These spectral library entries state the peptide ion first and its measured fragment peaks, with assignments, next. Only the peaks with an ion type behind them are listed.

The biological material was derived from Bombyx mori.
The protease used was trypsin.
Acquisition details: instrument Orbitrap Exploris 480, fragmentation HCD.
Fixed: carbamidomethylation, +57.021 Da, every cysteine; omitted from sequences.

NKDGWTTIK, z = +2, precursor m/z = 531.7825
129.103:100 y1-H2O
130.087:26 y1-NH3
147.113:45 y1
159.093:8 immonium W
226.119:25 b2-NH3
243.146:9 b2
260.197:13 y2
361.245:9 y3
462.294:10 y4
474.762:14 y8²⁺
523.273:12 precursor-NH3²⁺
705.396:31 y6
820.423:65 y7
Certainty: near certain

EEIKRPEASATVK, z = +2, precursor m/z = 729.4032
231.099:9 a2
246.182:40 y2
259.094:26 b2
347.230:21 y3
556.297:11 b10²⁺
597.811:62 b11-H2O²⁺
600.361:26 y11²⁺
606.817:38 b11²⁺
647.344:25 b12-H2O²⁺
664.887:14 y12²⁺
720.401:100 precursor-H2O²⁺
802.433:20 y8
882.477:13 b7
1083.582:13 a10
1111.575:26 b10
1184.630:13 a11
1194.614:31 b11-H2O
1212.626:49 b11
1283.698:30 a12
1311.691:43 b12
Certainty: near certain